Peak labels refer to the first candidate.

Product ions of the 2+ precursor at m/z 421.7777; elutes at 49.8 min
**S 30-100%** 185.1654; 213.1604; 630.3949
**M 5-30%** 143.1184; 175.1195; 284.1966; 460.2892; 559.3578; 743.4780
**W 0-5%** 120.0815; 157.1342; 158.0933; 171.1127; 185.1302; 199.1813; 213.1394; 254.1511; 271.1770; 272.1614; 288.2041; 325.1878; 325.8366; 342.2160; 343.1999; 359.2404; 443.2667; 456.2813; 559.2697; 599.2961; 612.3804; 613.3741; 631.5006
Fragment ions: 175.1195 y1+ +R, 288.2041 y2+ +I, 359.2404 y3+ +A, 460.2892 y4+ +T, 559.3578 y5+ +V, 630.3949 y6+ +A, 743.4780 y7+ +L, 213.1604 b2+ +VL, 284.1966 b3+ +A, 158.0933 y1-NH3+, 271.1770 y2-NH3+, 342.2160 y3-NH3+, 443.2667 y4-NH3+, 612.3804 y6-H2O+, 613.3741 y6-NH3+, 185.1654 a2+, 143.1184 internal-AV-CO, 157.1342 internal-LA-CO, 171.1127 internal-AV, 185.1302 internal-LA, 254.1511 internal-AVT-H2O, 272.1614 internal-AVT, 343.1999 internal-AVTA
Suggested sequence: VLAVTAIR
Chance of being right: 0.99
Competing matches: none
Monoisotopic mass: 841.5385 Da
Mass error: +2.7 ppm
Intensity explained: 96%
Backbone bonds with an ion: 7 of 7
Taxon: Homo sapiens
Observed mass: 841.541 Da

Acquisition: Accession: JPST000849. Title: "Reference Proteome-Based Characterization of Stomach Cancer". Source species: Homo sapiens. Digestion protease: trypsin. MS/MS on Q Exactive, fragmentation by HCD.